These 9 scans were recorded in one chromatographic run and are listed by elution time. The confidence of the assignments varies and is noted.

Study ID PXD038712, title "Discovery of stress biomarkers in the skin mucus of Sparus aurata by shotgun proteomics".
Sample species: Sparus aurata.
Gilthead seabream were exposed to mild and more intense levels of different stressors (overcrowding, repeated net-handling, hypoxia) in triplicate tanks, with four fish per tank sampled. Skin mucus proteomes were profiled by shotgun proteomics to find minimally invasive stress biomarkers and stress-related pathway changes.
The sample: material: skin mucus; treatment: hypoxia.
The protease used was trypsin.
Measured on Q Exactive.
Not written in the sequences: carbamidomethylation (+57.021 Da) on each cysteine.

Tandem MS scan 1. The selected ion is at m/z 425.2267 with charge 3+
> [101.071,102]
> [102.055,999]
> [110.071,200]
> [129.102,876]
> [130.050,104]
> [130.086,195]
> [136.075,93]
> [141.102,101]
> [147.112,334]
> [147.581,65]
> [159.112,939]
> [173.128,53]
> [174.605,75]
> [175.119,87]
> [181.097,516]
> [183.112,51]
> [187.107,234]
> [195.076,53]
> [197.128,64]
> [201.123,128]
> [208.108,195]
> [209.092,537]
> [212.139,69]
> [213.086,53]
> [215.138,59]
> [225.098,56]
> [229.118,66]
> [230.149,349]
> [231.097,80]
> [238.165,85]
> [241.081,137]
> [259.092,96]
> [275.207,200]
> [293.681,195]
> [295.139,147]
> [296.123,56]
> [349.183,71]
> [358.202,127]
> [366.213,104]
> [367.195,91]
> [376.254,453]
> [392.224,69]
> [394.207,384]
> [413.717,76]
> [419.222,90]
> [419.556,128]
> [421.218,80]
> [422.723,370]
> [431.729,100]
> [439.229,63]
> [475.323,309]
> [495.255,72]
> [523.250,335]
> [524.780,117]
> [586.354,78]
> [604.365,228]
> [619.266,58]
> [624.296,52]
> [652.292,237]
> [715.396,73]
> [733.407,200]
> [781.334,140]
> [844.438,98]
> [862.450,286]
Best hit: no confident match

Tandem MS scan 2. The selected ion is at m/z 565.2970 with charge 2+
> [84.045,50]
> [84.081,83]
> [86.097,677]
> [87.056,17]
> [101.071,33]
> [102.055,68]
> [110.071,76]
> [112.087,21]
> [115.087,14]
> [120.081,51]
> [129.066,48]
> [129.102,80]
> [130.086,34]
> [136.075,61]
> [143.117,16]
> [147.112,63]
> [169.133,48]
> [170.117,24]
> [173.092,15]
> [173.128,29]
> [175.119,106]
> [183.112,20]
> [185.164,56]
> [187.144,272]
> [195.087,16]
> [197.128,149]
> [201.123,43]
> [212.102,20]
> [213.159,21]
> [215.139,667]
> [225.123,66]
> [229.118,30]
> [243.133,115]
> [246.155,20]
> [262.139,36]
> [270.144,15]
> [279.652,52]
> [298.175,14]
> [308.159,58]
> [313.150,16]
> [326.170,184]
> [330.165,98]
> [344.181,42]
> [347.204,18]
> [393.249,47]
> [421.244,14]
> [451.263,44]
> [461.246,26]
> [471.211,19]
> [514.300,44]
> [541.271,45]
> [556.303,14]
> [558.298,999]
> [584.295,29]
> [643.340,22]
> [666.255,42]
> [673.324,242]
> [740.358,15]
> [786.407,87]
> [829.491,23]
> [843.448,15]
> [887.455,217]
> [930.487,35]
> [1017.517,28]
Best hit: none found

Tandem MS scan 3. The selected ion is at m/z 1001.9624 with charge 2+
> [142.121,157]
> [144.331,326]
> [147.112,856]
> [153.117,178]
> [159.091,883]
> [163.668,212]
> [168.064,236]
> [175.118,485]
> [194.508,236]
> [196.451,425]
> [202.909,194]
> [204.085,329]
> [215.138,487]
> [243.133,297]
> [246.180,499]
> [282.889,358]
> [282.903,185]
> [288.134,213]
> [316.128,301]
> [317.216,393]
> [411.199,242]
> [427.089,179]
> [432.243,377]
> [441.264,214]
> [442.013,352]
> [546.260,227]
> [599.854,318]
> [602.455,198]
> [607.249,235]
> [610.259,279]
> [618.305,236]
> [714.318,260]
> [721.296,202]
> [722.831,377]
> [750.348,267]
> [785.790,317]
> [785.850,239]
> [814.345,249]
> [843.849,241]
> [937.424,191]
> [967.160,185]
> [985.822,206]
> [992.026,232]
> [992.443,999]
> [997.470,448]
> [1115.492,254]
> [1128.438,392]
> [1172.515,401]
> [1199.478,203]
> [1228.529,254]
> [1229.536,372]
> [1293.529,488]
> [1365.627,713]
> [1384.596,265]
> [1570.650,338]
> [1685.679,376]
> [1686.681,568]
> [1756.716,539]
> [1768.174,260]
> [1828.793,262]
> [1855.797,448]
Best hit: ELWEPRADEEEGEDAVK with an M+1 precursor (prob. 0.99)
Calculated mass: 2000.8963 Da
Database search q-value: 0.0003
Ion assignments: 147.112 is y1 | 159.091 is Imm-W | 215.138 is a2 | 243.133 is b2 | 246.180 is y2 | 288.134 is internal-WE-CO | 316.128 is internal-WE | 317.216 is y3 | 411.199 is b3-H2O | 432.243 is y4 | 618.305 is y6 | 714.318 is y13-NH3 2+ | 722.831 is y13 2+ | 992.443 is precursor-H2O 2+ | 997.470 is b8 | 1384.596 is b11 | 1570.650 is b13 | 1685.679 is b14 | 1686.681 is b14 iso1 | 1756.716 is b15 | 1855.797 is b16

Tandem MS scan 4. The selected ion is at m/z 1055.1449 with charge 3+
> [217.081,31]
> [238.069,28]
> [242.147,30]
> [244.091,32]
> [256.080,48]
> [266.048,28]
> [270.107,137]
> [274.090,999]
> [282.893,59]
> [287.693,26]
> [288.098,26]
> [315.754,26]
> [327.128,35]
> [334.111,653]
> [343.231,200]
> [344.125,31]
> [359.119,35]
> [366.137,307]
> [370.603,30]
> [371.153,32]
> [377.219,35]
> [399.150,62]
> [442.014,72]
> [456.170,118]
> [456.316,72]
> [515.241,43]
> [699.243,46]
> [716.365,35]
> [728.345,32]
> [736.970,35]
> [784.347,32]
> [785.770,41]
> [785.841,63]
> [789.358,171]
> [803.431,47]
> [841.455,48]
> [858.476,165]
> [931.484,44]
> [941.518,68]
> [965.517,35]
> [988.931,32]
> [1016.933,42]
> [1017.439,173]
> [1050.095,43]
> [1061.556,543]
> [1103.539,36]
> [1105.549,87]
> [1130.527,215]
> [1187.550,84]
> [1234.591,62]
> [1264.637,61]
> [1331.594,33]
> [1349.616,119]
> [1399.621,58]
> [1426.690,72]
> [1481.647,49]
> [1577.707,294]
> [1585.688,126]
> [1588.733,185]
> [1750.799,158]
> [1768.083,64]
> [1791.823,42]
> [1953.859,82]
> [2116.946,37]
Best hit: KVDGDGEGTSAIGPDGEPMDESSQMSELPVK with an M+1 precursor (prob. 0.90)
Calculated mass: 3161.4017 Da
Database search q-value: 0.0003
Ion assignments: 242.147 is internal-AIG | 244.091 is internal-GEG | 270.107 is internal-GPD | 327.128 is internal-GPDG | 343.231 is y3 | 344.125 is internal-PMD | 359.119 is internal-GDGE | 371.153 is b8-NH3 2+ | 399.150 is internal-PDGE | 456.316 is y4 | 515.241 is b5 | 784.347 is b17-H2O 2+ | 789.358 is y14 2+ | 803.431 is y7 | 931.484 is y8 | 1016.933 is y19 2+ | 1017.439 is b11 | 1105.549 is y10 | 1130.527 is b12 | 1187.550 is b13 | 1234.591 is y11 | 1331.594 is y12-H2O | 1349.616 is y12 | 1399.621 is b15 | 1577.707 is y14 | 1585.688 is b17

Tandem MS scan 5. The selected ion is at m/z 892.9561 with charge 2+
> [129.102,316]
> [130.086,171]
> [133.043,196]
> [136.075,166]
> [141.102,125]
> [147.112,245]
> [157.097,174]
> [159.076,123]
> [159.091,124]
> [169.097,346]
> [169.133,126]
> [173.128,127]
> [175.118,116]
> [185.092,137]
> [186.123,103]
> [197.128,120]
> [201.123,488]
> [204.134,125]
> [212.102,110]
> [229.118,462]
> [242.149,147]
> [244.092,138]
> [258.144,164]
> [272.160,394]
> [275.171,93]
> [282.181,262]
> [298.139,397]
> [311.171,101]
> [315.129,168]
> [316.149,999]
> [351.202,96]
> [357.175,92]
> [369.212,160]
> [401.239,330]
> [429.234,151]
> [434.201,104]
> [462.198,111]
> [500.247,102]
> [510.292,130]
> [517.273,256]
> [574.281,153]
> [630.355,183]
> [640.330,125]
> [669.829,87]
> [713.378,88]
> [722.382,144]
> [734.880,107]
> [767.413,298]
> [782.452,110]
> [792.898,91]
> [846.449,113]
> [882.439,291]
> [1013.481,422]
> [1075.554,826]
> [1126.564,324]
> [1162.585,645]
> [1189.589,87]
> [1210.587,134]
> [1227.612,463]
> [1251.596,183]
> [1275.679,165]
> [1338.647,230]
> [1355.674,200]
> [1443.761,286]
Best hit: LSDIQTLMDHLNQQK with an M+1 precursor (prob. 0.99)
Calculated mass: 1782.8934 Da
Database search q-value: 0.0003
Ion assignments: 129.102 is y1-H2O | 130.086 is y1-NH3 | 147.112 is y1 | 173.128 is a2 | 201.123 is b2 | 229.118 is internal-DI | 242.149 is internal-IQ | 258.144 is y2-NH3 | 275.171 is y2 | 298.139 is b3-H2O | 316.149 is b3 | 357.175 is internal-DIQ | 401.239 is a4 | 429.234 is b4 | 500.247 is y4-NH3 | 517.273 is y4 | 630.355 is y5 | 640.330 is b6-H2O | 669.829 is y11-NH3 2+ | 734.880 is y12 2+ | 767.413 is y6 | 882.439 is y7 | 1013.481 is y8 | 1126.564 is y9 | 1210.587 is y10-NH3 | 1227.612 is y10 | 1338.647 is y11-NH3 | 1355.674 is y11

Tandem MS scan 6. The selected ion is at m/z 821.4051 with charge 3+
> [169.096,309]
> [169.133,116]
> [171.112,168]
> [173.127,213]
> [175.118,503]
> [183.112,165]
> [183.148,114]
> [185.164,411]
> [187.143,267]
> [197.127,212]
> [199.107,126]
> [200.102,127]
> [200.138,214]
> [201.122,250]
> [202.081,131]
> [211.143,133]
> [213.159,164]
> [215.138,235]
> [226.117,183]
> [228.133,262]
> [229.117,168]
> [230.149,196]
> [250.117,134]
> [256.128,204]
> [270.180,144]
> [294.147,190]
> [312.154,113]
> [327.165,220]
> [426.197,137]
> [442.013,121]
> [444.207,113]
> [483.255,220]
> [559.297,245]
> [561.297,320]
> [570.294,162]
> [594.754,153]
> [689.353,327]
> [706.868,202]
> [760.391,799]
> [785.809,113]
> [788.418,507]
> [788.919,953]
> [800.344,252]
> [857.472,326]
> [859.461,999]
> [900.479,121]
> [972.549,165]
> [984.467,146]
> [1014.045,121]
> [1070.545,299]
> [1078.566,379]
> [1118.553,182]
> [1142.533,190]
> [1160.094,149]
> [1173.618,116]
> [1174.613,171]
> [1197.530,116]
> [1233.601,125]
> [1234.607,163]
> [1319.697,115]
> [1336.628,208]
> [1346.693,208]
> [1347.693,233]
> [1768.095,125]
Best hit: SAPAPASTSSGDLFSNIVAQGETVR (prob. 0.90)
Calculated mass: 2461.2085 Da
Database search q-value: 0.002
Specificity: one end was not made by the enzyme
Ion assignments: 175.118 is y1 | 228.133 is a3 | 256.128 is b3 | 327.165 is b4 | 444.207 is internal-PASTS | 561.297 is y5 | 689.353 is y6 | 760.391 is y7 | 859.461 is y8 | 972.549 is y9 | 1142.533 is b13 | 1173.618 is y11

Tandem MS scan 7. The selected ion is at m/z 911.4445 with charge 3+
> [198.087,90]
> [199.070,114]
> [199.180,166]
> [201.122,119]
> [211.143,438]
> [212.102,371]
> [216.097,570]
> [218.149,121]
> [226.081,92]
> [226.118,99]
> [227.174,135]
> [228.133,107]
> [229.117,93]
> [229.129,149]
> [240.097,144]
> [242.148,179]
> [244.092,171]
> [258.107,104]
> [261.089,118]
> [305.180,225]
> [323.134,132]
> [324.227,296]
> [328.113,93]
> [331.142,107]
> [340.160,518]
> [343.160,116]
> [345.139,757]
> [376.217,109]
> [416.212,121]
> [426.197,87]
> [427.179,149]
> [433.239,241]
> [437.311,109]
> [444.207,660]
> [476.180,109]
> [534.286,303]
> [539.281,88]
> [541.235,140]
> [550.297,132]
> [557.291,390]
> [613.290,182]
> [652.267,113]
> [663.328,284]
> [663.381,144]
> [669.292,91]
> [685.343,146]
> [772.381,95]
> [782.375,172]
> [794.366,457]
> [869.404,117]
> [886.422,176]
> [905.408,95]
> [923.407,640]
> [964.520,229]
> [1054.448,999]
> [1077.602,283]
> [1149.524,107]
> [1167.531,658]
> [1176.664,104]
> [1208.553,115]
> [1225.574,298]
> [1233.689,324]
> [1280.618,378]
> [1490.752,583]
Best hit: TNEVIQSNPNQP[+15.9949]LLIMEMETGASAK with an M+1 precursor (prob. 0.90) / TNEVIQSNP[+15.9949]NQPLLIMEMETGASAK with an M+1 precursor (prob. 0.10)
These differ only in where the modification sits.
Calculated mass: 2730.3204 Da
Ion assignments, taking the likeliest candidate: 198.087 is b2-H2O | 199.070 is b2-NH3 | 199.180 is internal-LL-CO | 201.122 is y2-NH3 | 212.102 is internal-NP | 216.097 is b2 | 218.149 is y2 | 226.081 is internal-NE-H2O | 227.174 is internal-LL | 229.117 is internal-EV | 242.148 is internal-IQ | 244.092 is internal-NE | 261.089 is internal-ME | 305.180 is y3 | 328.113 is b3-NH3 | 340.160 is internal-PNQ | 343.160 is internal-NEV | 345.139 is b3 | 376.217 is y4 | 416.212 is y5-NH3 | 426.197 is b4-H2O | 427.179 is b4-NH3 | 433.239 is y5 | 444.207 is b4 | 534.286 is y6 | 539.281 is b5-H2O | 557.291 is b5 | 663.328 is y7 | 685.343 is b6 | 772.381 is b7 | 794.366 is y8 | 869.404 is b8-NH3 | 886.422 is b8 | 923.407 is y9 | 1054.448 is y10 | 1149.524 is y11-H2O | 1167.531 is y11 | 1208.553 is b11-NH3 | 1225.574 is b11 | 1280.618 is y12

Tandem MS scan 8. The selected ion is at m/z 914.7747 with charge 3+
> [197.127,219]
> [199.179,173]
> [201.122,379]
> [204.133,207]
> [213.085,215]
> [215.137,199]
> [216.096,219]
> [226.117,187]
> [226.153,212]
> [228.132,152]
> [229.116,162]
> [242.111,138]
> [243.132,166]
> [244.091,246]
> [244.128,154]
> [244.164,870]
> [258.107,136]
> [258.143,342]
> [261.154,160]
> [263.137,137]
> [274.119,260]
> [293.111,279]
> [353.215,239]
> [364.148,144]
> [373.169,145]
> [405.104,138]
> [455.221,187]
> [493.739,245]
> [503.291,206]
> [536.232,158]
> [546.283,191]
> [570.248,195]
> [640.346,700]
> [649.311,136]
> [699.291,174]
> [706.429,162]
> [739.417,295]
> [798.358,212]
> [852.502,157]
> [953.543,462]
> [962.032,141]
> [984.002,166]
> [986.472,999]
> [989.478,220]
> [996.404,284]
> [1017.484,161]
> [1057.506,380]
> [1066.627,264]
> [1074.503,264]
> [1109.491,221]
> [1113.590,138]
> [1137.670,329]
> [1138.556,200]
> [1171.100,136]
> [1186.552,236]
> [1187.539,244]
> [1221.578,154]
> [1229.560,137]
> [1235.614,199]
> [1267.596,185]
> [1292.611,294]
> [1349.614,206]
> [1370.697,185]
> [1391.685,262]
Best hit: KEGLDMETIGFAVYEAPDEVDQVGK with an M+2 precursor (prob. 0.90)
Calculated mass: 2739.2949 Da
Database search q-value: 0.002
Ion assignments: 204.133 is y2 | 258.143 is b2 | 263.137 is b5-H2O 2+ | 364.148 is internal-YEA | 493.739 is y9 2+ | 546.283 is y5 | 986.472 is y9 | 1017.484 is b9 | 1057.506 is y10 | 1074.503 is b10 | 1186.552 is y11 | 1221.578 is b11 | 1292.611 is b12 | 1349.614 is y12 | 1391.685 is b13

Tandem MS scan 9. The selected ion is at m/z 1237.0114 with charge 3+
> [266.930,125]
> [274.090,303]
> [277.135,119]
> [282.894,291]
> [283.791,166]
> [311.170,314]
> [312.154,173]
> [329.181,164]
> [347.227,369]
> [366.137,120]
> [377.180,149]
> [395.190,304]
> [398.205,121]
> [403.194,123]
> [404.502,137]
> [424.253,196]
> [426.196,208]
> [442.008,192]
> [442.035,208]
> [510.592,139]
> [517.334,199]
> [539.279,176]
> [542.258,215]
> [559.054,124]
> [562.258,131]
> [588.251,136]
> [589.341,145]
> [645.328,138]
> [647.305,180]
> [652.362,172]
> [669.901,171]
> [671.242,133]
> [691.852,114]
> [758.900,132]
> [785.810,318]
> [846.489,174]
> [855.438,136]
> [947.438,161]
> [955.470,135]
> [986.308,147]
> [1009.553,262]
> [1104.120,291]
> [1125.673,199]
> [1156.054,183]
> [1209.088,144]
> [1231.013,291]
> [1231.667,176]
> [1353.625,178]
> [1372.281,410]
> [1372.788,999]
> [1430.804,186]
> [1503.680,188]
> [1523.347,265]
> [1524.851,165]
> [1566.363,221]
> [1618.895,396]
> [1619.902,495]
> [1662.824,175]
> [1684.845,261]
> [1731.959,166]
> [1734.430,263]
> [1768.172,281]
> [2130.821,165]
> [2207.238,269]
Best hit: QISTFSSVDPNVILPLHQLPSLQAIYTLDAVISK with an M+1 precursor (prob. 0.45) / QISTFSSVDPN[+0.9840]VILPLHQLPSLQAIYTLDAVISK (prob. 0.40)
The extra dalton could be deamidation or an isotope peak.
Ion assignments, taking the likeliest candidate: 311.170 is b3-H2O | 312.154 is b3-NH3 | 329.181 is b3 | 347.227 is y3 | 424.253 is internal-PNVI | 426.196 is internal-VDPN | 517.334 is y5 | 589.341 is internal-PLHQL | 647.305 is b6-NH3 | 652.362 is y12-H2O 2+ | 846.489 is y8 | 947.438 is b9-H2O | 1009.553 is y9 | 1104.120 is y20 2+ | 1372.281 is y25 2+ | 1372.788 is y25 2+ iso1 | 1566.363 is y29 2+ | 1618.895 is y15 | 1619.902 is y15 iso1 | 2207.238 is y20